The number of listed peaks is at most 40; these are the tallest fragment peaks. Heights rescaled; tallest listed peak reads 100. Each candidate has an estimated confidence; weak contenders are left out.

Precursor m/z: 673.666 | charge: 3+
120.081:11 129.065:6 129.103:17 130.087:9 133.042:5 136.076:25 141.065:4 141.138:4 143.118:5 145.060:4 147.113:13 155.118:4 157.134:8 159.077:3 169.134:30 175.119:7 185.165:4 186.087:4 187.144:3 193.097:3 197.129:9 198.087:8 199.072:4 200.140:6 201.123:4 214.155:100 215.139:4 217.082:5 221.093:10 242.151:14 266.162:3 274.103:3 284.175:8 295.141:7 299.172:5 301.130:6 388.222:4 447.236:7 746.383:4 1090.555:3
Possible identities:
  (+57.02)-AIGSASEGAQSSLQEVYHK	speculative
Observed mass: 2017.976 Da
Explained peaks: y1 = 147.113, y2 = 284.175, y3 = 447.236, y9 = 1090.555, b1 = 129.065, b2 = 242.151, b3 = 299.172, y1-H2O = 129.103, y1-NH3 = 130.087, y2-H2O = 266.162, a2 = 214.155, internal-SA-H2O = 141.065, internal-GS = 145.060, internal-SA = 159.077, internal-SE-H2O = 199.072, internal-SL = 201.123, internal-SE = 217.082, internal-SEG = 274.103, internal-YH = 301.130, imm Y = 136.076

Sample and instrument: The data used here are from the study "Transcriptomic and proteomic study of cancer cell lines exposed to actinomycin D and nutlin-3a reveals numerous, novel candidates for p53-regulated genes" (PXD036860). The sample was taken from Homo sapiens. Sample details: strain: A549; time: 48 h; medium: DMEM + 10% FBS 24 h, then serum-free DMEM 24 h. Enzyme: trypsin. Spectra were recorded on Q Exactive using HCD fragmentation.